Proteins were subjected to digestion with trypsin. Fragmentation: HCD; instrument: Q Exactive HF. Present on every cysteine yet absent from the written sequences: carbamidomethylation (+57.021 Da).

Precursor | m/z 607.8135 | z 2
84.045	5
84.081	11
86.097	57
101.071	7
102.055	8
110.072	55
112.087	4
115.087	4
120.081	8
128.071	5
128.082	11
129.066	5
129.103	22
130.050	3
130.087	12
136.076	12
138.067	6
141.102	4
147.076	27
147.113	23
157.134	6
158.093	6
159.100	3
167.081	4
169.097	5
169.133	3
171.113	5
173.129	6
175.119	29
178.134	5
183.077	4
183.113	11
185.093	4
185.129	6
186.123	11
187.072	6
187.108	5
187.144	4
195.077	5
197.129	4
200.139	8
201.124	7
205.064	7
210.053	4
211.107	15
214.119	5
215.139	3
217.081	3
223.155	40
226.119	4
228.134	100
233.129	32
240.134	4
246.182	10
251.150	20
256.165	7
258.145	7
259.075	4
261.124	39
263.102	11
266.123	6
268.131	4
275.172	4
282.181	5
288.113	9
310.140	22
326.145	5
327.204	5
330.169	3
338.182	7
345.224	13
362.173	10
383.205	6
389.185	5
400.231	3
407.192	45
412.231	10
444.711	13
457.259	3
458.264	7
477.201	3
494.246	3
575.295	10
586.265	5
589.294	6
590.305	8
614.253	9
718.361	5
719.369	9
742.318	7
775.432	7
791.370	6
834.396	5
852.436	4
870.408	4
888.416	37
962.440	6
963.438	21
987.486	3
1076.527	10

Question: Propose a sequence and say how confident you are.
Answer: {"INVPTDYHQK": "firm"}

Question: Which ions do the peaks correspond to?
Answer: immonium Q-NH3 84.05; immonium K-NH3 84.08; immonium L/I 86.10; immonium Q 101.07; immonium H 110.07; y1-H2O 129.10; y1-NH3 130.09; immonium Y 136.08; y1 147.11; a2 200.14; b2-NH3 211.11; b2 228.13; y2-NH3 258.15; y2 275.17; b3 327.20; y3 412.23; y7^2 444.71; PTDY internal 477.20; y8^2 494.25; y4 575.30; PTDYHQ internal 742.32; y6 791.37; y7-H2O 870.41; y7 888.42; y8 987.49

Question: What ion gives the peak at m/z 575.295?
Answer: For m/z 575.295, the assignment is y4: the last 4 residues (YHQK), charge 1+.